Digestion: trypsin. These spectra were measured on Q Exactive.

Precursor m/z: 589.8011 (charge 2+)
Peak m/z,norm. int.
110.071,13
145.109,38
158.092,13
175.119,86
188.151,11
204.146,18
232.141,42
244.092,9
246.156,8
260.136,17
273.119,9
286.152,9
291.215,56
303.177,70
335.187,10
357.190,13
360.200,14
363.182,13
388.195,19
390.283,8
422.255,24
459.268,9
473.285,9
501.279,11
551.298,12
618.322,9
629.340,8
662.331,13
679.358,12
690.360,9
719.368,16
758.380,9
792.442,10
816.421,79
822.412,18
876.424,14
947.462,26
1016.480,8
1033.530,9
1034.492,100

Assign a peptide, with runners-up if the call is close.
- (+144.10)-SMPTSGALDR (confident)

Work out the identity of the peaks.
175.12: y1
816.42: y8
232.14: b1
145.11: intact tag
947.46: y9
204.15: a1
719.37: y7
158.09: y1-NH3
363.18: b2
335.19: a2
273.12: y2-NH3
618.32: y6